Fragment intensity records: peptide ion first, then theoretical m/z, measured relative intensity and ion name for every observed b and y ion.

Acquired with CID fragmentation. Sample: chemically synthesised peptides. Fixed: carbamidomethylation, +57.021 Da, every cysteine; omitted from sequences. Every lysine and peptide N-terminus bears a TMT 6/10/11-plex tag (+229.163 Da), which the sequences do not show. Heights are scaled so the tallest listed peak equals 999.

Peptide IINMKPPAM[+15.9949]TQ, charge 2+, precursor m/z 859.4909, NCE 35
343.254: 120 (b1)
456.338: 90 (b2)
529.843: 110 (b5(2+))
563.249: 20 (y5)
570.381: 120 (b3)
578.370: 60 (b6(2+))
660.302: 609 (y6)
662.415: 270 (b8(2+))
701.422: 130 (b4)
735.932: 250 (b9(2+))
786.456: 440 (b10(2+))
1017.560: 100 (y7)
1058.680: 999 (b5)
1148.600: 40 (y8)
1155.732: 20 (b6)
1262.643: 90 (y9)
1323.822: 20 (b8)
1375.728: 90 (y10)

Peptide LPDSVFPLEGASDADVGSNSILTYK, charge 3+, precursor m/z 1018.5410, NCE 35
343.254: 157 (b1)
376.276: 862 (y1)
377.239: 137 (y4(2+))
433.781: 39 (y5(2+))
477.297: 235 (y6(2+))
534.319: 20 (y7(2+))
539.339: 548 (y2)
555.334: 118 (b3)
577.835: 118 (y8(2+))
606.345: 353 (y9(2+))
640.387: 568 (y3)
642.366: 78 (b4)
655.880: 98 (y10(2+))
713.393: 98 (y11(2+))
741.434: 901 (b5)
748.912: 39 (y12(2+))
753.471: 725 (y4)
806.425: 98 (y13(2+))
849.941: 39 (y14(2+))
866.555: 176 (y5)
885.460: 78 (y15(2+))
888.503: 999 (b6)
913.970: 59 (y16(2+))
953.587: 255 (y6)
978.492: 176 (y17(2+))
985.556: 59 (b7)
1067.630: 118 (y7)
1083.560: 59 (y19(2+))
1098.640: 157 (b8)
1154.662: 137 (y8)
1157.094: 39 (y20(2+))
1211.683: 529 (y9)
1227.682: 294 (b9)
1250.144: 137 (y22(2+))
1284.704: 39 (b10)
1307.658: 20 (y23(2+))
1310.752: 39 (y10)
1355.741: 176 (b11)
1425.779: 59 (y11)
1442.773: 39 (b12)
1628.837: 118 (b14)
1743.864: 59 (b15)
1842.932: 176 (b16)

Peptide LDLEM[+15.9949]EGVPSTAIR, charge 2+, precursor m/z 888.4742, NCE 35
458.281: 799 (b2)
644.373: 999 (y6)
700.408: 400 (b4)
800.462: 599 (y8)
847.443: 599 (b5)
976.486: 200 (b6)
1132.576: 599 (b8)
1318.667: 400 (y12)

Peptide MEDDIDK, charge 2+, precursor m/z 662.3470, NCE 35
361.211: 100 (b1)
376.276: 999 (y1)
417.724: 20 (y5(2+))
482.245: 20 (y6(2+))
490.253: 160 (b2)
491.303: 150 (y2)
604.387: 539 (y3)
605.280: 819 (b3)
719.414: 500 (y4)
720.307: 809 (b4)
833.391: 120 (b5)
834.441: 220 (y5)
948.418: 879 (b6)
963.483: 150 (y6)

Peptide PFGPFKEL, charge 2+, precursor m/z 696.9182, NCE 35
327.223: 10 (b1)
431.765: 10 (y5(2+))
474.291: 250 (b2)
531.313: 250 (b3)
533.810: 30 (y7(2+))
566.850: 350 (b6(2+))
618.402: 340 (y3)
628.366: 10 (b4)
631.371: 999 (b7(2+))
765.471: 40 (y4)
775.434: 60 (b5)
862.524: 300 (y5)
919.545: 370 (y6)
1066.613: 110 (y7)

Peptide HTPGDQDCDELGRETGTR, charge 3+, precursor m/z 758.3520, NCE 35
282.143: 20 (y5(2+))
311.679: 20 (b4(2+))
360.193: 40 (y6(2+))
367.229: 120 (b1)
388.704: 30 (y7(2+))
433.222: 10 (b6(2+))
434.236: 130 (y4)
445.246: 140 (y8(2+))
468.277: 170 (b2)
490.735: 30 (b7(2+))
509.767: 529 (y9(2+))
563.278: 70 (y5)
565.330: 10 (b3)
567.281: 30 (y10(2+))
622.351: 40 (b4)
628.264: 60 (b9(2+))
647.296: 999 (y11(2+))
692.785: 80 (b10(2+))
704.810: 80 (y12(2+))
719.379: 70 (y6)
737.378: 579 (b5)
749.328: 60 (b11(2+))
768.839: 240 (y13(2+))
776.401: 50 (y7)
826.352: 30 (y14(2+))
854.863: 40 (y15(2+))
855.889: 80 (b13(2+))
865.437: 30 (b6)
889.485: 30 (y8)
903.390: 490 (y16(2+))
920.410: 160 (b14(2+))
953.913: 220 (y17(2+))
970.934: 10 (b15(2+))
980.464: 240 (b7)
999.445: 50 (b16(2+))
1018.528: 40 (y9)
1049.969: 70 (b17(2+))
1255.521: 110 (b9)
1293.585: 20 (y11)
1384.564: 20 (b10)

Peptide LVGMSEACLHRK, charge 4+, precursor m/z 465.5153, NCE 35
188.642: 20 (y1(2+))
266.692: 30 (y2(2+))
314.855: 10 (y5(3+))
335.222: 60 (y3(2+))
338.534: 120 (y6(3+))
343.254: 50 (b1)
376.276: 140 (y1)
381.548: 50 (y7(3+))
391.764: 40 (y4(2+))
410.559: 599 (y8(3+))
442.323: 100 (b2)
454.239: 90 (y9(3+))
471.779: 200 (y5(2+))
473.246: 70 (y10(3+))
495.262: 50 (b11(3+))
499.344: 470 (b3)
507.297: 829 (y6(2+))
532.377: 30 (y2)
571.819: 490 (y7(2+))
615.335: 999 (y8(2+))
630.385: 340 (b4)
664.339: 20 (b10(2+))
680.855: 40 (y9(2+))
709.366: 30 (y10(2+))
717.417: 60 (b5)
846.459: 30 (b6)